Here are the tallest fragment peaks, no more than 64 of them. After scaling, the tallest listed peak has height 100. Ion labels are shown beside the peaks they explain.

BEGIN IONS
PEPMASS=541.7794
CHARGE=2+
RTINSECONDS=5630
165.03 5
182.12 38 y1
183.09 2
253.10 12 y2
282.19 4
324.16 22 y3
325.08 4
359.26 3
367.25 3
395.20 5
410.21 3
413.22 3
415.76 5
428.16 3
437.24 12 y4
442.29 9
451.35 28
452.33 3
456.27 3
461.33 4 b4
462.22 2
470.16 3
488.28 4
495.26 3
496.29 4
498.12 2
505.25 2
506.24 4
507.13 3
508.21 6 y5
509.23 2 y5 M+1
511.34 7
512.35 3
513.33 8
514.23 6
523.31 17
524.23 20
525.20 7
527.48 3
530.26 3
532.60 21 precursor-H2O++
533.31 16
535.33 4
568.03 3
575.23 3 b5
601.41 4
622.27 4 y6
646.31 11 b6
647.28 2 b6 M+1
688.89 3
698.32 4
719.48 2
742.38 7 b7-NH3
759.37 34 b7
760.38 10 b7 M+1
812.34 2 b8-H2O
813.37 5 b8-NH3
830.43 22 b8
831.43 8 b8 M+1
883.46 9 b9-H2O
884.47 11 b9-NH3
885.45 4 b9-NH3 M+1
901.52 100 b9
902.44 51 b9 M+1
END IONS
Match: EALFNAIAAY (99%)
Mods: none | Formula: C51H75N11O15 | Monoisotopic mass: 1081.5444 Da | Precursor error: -0.2 ppm | Matched intensity: 64% | Protein: Flavohemoprotein (hmp, Q7ABK6) | Location: 55-64 | Order taken from the database: E1-F4

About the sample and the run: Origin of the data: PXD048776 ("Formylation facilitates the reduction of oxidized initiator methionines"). Organism of origin: Escherichia coli. Experimental condition: method: C18 nanoLC, Orbitrap Fusion Lumos, positive mode, DDA CID. The enzyme used for digestion was trypsin. The fragments were produced by CID. Fragments were measured at unit resolution, so match them within 0.5 m/z.